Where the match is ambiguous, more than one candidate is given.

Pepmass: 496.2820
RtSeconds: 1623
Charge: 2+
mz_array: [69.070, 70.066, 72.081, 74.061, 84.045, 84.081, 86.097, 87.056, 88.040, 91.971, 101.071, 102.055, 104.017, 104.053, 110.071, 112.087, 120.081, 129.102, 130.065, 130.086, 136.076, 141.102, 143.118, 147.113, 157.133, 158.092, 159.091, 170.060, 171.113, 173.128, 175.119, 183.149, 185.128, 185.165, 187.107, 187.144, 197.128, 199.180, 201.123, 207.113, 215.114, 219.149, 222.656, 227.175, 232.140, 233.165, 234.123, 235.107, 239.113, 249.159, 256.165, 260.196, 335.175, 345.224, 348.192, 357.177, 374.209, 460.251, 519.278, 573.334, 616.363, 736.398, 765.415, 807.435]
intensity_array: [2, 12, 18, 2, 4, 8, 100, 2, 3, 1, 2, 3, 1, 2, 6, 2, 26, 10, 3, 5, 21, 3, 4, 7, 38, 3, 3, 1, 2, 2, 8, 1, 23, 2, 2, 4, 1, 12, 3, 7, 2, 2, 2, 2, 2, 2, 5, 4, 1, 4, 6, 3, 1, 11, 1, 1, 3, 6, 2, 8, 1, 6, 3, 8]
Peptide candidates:
* ALAYLDLGR	99%
Modified residues: none; Monoisotopic mass: 990.5498 Da; Precursor mass error: -0.4 ppm; Cleavages seen: 7 of 8; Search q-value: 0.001
Marked peaks: [(86.097, "L/I immonium"), (157.133, "a2"), (185.128, "b2"), (136.076, "Y immonium"), (345.224, "y3"), (807.435, "y7"), (175.119, "y1"), (573.334, "y5"), (207.113, "AY-CO internal"), (256.165, "b3"), (736.398, "y6"), (460.251, "y4"), (143.118, "LG-CO internal"), (235.107, "AY internal"), (88.040, "D immonium"), (158.092, "y1-NH3"), (112.087, "R-NH3 immonium"), (232.140, "y2"), (171.113, "LG internal"), (215.114, "y2-NH3"), (348.192, "LAY internal")]

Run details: The digestion used trypsin. Fragmentation by HCD; spectra measured on Q Exactive.